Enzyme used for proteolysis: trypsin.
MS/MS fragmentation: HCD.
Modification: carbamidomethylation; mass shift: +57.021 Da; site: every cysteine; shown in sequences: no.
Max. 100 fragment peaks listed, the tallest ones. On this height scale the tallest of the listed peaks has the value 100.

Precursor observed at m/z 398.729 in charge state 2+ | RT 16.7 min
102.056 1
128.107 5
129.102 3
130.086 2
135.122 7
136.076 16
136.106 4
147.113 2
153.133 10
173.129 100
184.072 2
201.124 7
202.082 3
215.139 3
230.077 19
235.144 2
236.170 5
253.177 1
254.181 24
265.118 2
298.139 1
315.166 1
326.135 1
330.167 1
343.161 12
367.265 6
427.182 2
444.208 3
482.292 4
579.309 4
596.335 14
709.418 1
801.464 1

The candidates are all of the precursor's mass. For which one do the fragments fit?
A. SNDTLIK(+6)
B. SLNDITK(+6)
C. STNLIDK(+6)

SLNDITK(+6) (B).

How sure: 99%
Peak annotations:
- 135.122: y1-H2O
- 136.106: y1-NH3
- 153.133: y1
- 173.129: a2
- 201.124: b2
- 202.082: ND-CO internal
- 215.139: IT internal
- 230.077: ND internal
- 236.170: y2-H2O
- 254.181: y2
- 298.139: b3-NH3
- 315.166: b3
- 330.167: DIT internal
- 343.161: LND internal
- 367.265: y3
- 444.208: NDIT internal
- 482.292: y4
- 579.309: y5-NH3
- 596.335: y5
- 709.418: y6